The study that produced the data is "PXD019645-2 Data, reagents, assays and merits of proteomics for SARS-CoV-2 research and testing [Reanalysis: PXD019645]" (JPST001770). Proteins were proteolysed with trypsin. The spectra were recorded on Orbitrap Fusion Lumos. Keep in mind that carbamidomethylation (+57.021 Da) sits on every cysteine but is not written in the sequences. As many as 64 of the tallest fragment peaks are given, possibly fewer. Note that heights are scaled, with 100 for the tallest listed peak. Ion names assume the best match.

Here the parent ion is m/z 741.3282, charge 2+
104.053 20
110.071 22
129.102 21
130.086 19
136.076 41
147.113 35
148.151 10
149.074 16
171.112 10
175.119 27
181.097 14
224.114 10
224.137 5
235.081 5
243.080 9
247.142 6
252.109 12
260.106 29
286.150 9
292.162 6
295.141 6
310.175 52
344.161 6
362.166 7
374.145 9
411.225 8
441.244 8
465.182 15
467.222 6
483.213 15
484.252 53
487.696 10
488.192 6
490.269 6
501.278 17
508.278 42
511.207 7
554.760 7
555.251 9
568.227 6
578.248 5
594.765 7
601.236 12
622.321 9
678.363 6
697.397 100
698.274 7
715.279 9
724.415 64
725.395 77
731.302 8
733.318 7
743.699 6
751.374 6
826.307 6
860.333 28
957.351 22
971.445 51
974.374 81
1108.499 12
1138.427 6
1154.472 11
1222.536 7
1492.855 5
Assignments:
y1 +K: 147.11
y2 +Y: 310.18
y3 +T: 411.23
y4 +P: 508.28
y5 +N: 622.32
y6 +E: 751.37
y8 +GY: 971.45
y9 +H: 1108.50
y9(2+): 554.76
y10 +N: 1222.54
b2 +MQ: 260.11
b3 +N: 374.15
b4 +H: 511.21
b5 +G: 568.23
b6 +Y: 731.30
b7 +E: 860.33
b8 +N: 974.37
b8(2+): 487.70
y1-H2O: 129.10
y1-NH3: 130.09
y4-H2O: 490.27
b2-NH3: 243.08
b8-NH3: 957.35
b10-H2O: 1154.47
a4: 483.21
int NH-CO: 224.11
int NH: 252.11
imm M: 104.05
imm H: 110.07
imm Y: 136.08
Top candidate: MQNHGYENPTYK
Probability correct: 99%
Calculated monoisotopic mass: 1480.6405 Da | Matched intensity: 52% | Observed mass: 1480.642 Da | Stretches of unproven order: M1-Q2